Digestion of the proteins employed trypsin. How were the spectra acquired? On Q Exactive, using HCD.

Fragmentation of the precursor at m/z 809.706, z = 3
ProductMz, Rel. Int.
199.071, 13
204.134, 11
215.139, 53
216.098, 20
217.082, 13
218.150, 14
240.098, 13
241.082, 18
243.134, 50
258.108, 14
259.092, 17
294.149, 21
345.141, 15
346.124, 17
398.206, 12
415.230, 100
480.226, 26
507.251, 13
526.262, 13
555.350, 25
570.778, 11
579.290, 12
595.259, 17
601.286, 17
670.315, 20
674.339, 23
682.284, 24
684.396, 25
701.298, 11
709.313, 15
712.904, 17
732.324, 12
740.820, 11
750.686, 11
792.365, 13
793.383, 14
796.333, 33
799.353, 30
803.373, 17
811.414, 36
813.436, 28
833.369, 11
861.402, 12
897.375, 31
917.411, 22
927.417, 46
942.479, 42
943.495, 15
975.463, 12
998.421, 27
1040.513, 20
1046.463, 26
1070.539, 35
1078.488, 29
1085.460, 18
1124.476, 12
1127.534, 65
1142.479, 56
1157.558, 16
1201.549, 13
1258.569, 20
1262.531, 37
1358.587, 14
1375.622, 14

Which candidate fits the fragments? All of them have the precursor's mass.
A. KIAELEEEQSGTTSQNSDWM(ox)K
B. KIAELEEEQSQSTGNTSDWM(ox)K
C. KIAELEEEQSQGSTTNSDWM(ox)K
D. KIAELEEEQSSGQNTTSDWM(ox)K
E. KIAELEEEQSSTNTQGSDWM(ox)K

The answer is C. Matched b and y ions stand at 12 for A, 13 for B, 16 for C, 12 for D and 11 for E.

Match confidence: firm
Ion assignments:
  294.149 y2
  480.226 y3
  595.259 y4
  682.284 y5
  796.333 y6
  897.375 y7
  998.421 y8
  1085.460 y9
  1142.479 y10
  555.350 b5
  684.396 b6
  813.436 b7
  942.479 b8
  1070.539 b9
  1157.558 b10
  579.290 b10^2
  1078.488 y10-64
  1124.476 y10-18
  570.778 b10-17^2
  345.141 internal EQS